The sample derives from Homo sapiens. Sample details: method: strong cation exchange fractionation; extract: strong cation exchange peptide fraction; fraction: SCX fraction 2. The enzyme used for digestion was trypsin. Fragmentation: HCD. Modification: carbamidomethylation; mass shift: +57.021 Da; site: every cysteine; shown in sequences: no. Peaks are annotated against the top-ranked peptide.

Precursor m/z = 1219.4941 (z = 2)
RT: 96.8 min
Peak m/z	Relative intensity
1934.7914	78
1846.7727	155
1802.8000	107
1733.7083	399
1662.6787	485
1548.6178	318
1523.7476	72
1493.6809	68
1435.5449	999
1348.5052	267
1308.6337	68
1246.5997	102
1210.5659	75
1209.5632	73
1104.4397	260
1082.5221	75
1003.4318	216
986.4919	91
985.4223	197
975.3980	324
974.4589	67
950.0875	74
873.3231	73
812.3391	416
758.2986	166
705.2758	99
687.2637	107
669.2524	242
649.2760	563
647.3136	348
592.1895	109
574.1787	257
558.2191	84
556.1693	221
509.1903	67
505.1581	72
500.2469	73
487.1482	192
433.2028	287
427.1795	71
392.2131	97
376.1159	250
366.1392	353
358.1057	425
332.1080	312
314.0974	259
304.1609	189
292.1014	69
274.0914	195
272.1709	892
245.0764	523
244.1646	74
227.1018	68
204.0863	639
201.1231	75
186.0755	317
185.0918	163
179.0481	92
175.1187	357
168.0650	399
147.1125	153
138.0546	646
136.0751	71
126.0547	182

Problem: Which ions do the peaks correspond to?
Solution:
1435.54  y11
649.28  y5
245.08  int DE
1662.68  y13
358.11  b3-H2O
812.34  y6
1733.71  y14
175.12  y1
975.40  y7
1548.62  y12
332.11  int DES
433.20  y3
1348.51  y10
1104.44  y8
314.10  int DES-H2O
574.18  b5-H2O
376.12  b3
1003.43  b9
985.42  b9-H2O
487.15  b4-H2O
304.16  y2
758.30  b7-H2O
1846.77  y15
592.19  b5
687.26  b6-H2O
705.28  b6
201.12  int SL
873.32  b8-NH3
505.16  b4
136.08  immonium Y

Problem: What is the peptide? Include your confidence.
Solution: EMDESLANLSEDEYYSEEER
Estimated confidence: 0.99

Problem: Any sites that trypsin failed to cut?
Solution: Missed sites: 0.

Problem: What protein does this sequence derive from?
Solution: Lysine-specific histone demethylase 1A (KDM1A, O60341), residues 122 to 141.